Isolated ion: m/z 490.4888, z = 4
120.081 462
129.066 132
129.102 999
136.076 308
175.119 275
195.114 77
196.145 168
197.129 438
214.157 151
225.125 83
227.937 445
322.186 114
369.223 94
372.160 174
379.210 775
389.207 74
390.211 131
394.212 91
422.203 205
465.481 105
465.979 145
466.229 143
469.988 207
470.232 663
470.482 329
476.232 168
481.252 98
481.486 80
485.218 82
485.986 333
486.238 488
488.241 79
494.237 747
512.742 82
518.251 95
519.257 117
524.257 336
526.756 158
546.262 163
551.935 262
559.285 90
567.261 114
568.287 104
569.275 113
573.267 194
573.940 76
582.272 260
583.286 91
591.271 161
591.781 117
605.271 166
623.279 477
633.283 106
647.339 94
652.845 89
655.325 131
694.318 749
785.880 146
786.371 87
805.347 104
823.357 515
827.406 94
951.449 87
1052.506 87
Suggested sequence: QIM(ox)GGFKETKEAEDGFR (99%)
Modifications: oxidation on M3; Cleavages seen: 14 of 16; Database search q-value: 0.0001; Observed mass: 1957.926 Da; Stretches of unproven order: Q1-I2
Fragment ions:
120.081 462 Imm-F
129.066 132 unknown
129.102 999 unknown
136.076 308 unknown
175.119 275 y1
195.114 77 unknown
196.145 168 unknown
197.129 438 unknown
214.157 151 a2
225.125 83 b2-NH3
227.937 445 unknown
322.186 114 y2
369.223 94 unknown
372.160 174 b3-NH3
379.210 775 y3
389.207 74 unknown
390.211 131 GGFK internal
394.212 91 unknown
422.203 205 unknown
465.481 105 unknown
465.979 145 unknown
466.229 143 unknown
469.988 207 unknown
470.232 663 unknown
470.482 329 unknown
476.232 168 y8^2
481.252 98 unknown
481.486 80 unknown
485.218 82 b5-H2O
485.986 333 precursor-H2O^4
486.238 488 y12^3
488.241 79 unknown
494.237 747 y4
512.742 82 unknown
518.251 95 unknown
519.257 117 unknown
524.257 336 y14^3
526.756 158 y9^2
546.262 163 unknown
551.935 262 unknown
559.285 90 unknown
567.261 114 unknown
568.287 104 unknown
569.275 113 unknown
573.267 194 y15^3
573.940 76 unknown
582.272 260 y10-H2O^2
583.286 91 unknown
591.271 161 y10^2
591.781 117 unknown
605.271 166 y5-H2O
623.279 477 y5
633.283 106 unknown
647.339 94 unknown
652.845 89 unknown
655.325 131 y11^2
694.318 749 y6
785.880 146 y14^2
786.371 87 unknown
805.347 104 y7-H2O
823.357 515 y7
827.406 94 unknown
951.449 87 y8
1052.506 87 y9

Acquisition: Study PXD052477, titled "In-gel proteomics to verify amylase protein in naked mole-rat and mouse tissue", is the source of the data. Organisms in this study: Mus musculus and Heterocephalus glaber. Protease for the digest: trypsin. The fragmentation method was HCD, and the measurements were made on Orbitrap Exploris 480.